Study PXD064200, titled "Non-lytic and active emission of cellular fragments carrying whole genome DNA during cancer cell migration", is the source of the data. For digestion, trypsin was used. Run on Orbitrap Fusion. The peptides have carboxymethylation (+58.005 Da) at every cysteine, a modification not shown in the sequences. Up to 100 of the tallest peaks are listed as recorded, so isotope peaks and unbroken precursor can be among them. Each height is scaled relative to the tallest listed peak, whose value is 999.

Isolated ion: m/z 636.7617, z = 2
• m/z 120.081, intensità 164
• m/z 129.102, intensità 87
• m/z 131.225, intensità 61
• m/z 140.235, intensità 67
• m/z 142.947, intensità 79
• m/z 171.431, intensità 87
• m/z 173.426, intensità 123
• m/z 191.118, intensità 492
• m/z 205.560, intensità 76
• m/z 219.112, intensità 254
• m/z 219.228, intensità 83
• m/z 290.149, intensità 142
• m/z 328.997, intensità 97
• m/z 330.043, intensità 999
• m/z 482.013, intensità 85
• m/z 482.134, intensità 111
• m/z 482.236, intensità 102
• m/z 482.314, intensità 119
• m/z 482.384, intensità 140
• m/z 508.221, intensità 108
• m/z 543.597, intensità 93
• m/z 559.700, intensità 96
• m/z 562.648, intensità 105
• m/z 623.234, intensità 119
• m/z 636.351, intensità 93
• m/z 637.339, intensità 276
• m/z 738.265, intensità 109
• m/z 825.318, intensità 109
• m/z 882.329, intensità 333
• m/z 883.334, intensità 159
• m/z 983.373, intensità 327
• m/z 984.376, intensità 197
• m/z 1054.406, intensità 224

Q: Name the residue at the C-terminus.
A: The residue is arginine (R).

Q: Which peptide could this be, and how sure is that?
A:
* AFATGSDDATCR [very high, 99%]

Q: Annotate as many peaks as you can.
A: a2 (191.118), y8 (882.329), y9 (983.373), b2 (219.112), y10 (1054.406), y9 iso1 (984.376), immonium F (120.081), y8 iso1 (883.334), b3 (290.149), y5 (623.234), y6 (738.265), y7 (825.318), y4 (508.221)

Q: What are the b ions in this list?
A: b2 and b3.

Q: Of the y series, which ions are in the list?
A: y4, y5, y6, y7, y8, y9 and y10.

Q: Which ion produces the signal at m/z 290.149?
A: Assignment for m/z 290.149: b3, i.e. the first 3 residues (AFA), charge 1+.